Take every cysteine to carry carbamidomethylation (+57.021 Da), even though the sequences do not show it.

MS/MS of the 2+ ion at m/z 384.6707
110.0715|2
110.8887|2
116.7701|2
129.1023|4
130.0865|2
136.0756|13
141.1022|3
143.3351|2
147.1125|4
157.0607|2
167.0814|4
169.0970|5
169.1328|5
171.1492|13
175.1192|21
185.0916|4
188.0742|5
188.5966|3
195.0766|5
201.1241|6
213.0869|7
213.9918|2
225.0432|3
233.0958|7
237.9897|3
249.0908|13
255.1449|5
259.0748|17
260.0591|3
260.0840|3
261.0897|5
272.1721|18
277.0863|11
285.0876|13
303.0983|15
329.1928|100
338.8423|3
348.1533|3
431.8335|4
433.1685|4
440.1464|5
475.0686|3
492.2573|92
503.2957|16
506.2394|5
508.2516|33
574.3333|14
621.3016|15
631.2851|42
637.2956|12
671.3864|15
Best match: M[+15.9949]EYGPR
How sure: very high, 99%
Elemental formula: C32H49N9O11S
Precursor mass error: -0.5 ppm
Protein match: Epidermal growth factor receptor kinase substrate 8 (EPS8, Q12929)
Species: Homo sapiens
Precursor neutral mass: 767.327 Da
Residues the ladder does not order: none
Ions assigned:
ion	m/z
y1	175.1192
y2	272.1721
y3	329.1928
y4	492.2573
y5	621.3016
b2	277.0863
b3	440.1464
y2-NH3	255.1449
b2-CH4SO	213.0869
b2-H2O	259.0748
a2	249.0908
Y immonium	136.0756

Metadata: Species: Homo sapiens. The peptides result from digestion with trypsin. Fragmentation technique: HCD.